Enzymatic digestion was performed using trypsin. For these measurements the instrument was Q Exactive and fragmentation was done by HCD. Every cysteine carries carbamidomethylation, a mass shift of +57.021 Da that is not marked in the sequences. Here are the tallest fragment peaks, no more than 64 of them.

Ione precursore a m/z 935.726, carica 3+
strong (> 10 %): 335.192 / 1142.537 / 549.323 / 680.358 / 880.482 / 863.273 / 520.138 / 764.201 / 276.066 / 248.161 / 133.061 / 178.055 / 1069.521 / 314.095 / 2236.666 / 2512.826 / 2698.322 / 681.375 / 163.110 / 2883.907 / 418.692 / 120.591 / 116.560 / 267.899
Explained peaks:
248.16: y2+
276.07: b2+
335.19: y3+
520.14: b4+
549.32: y5+
680.36: y6+
764.20: b6+
863.27: b7+
880.48: y8+
1142.54: y10+
Likeliest peptide: DCEDDEVLDSEDLQDM(+15.99)SLMTLSTK [0.90]
Calculated monoisotopic mass: 2804.1562 Da
Intensity explained: 58%
Bond coverage: 10 of 23
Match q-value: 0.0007
Source protein: Protein-arginine deiminase type-4 (PADI4, Q9UM07)
Protein's organism: Homo sapiens
Measured neutral mass: 2804.156 Da
Order taken from the database: D1-C2, E3-D4, D5-E6, L8-Q14, D15-M16, S17-L18, T20-L21, T23-K24